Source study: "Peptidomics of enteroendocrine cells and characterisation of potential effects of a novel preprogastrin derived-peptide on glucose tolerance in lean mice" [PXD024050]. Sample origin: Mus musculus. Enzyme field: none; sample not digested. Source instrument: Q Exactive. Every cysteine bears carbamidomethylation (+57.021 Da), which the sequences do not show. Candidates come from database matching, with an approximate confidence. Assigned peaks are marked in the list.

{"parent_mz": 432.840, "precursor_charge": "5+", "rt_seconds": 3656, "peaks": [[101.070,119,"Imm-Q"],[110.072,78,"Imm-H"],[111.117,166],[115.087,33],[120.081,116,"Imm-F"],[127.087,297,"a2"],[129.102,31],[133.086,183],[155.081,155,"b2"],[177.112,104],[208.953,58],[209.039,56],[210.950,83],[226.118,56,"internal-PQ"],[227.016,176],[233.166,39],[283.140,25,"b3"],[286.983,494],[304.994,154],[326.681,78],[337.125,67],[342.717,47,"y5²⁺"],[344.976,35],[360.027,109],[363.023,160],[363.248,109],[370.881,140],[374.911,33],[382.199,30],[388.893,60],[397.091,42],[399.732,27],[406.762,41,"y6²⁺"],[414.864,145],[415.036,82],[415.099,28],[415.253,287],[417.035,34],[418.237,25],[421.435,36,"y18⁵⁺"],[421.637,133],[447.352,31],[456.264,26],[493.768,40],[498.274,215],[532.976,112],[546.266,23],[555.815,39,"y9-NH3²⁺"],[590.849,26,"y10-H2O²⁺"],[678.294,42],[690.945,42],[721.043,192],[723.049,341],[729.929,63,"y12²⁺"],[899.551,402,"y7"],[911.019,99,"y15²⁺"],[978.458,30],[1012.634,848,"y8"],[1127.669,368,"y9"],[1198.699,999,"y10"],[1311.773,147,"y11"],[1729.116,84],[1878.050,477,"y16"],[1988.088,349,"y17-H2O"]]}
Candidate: GPQGPQHFIADLSKKQRPR
Assignment confidence: 0.99
Mods: none; Formula: C95H154N32O26; Intensity explained: 52%; Bonds covered: 12 of 18; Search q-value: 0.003; Species: Mus musculus; Residues the ladder does not order: P5-H7, K15-R19